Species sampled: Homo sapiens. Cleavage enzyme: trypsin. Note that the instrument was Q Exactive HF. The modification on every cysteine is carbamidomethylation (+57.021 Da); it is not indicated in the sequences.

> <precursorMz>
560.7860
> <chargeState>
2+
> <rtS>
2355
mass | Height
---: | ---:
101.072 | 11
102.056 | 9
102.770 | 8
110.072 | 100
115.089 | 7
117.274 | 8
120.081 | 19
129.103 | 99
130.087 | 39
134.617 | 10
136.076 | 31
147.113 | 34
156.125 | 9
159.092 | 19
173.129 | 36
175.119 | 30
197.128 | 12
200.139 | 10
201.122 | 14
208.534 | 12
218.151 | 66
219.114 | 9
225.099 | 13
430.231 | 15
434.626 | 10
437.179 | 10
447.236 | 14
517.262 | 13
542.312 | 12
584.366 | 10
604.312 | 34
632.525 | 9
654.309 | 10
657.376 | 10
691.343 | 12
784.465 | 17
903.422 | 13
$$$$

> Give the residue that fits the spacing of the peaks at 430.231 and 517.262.
The observed gap, 87.031, agrees with the residue mass of serine (S), 87.032.

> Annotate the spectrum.
imm. Q: 101.072
imm. E: 102.056
imm. H: 110.072
y1-H2O: 129.103
y1-NH3: 130.087
y1: 147.113
a2: 197.128
y2-H2O: 200.139
y2-NH3: 201.122
y2: 218.151
internal-HS: 225.099
y4: 430.231
internal-HSPD: 437.179
y5: 517.262
b5: 604.312
b6: 691.343
b8: 903.422

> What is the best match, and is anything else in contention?
#1 (pyro)-QLEIHSPDAK [almost certain, 99%]

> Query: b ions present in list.
b5, b6 and b8.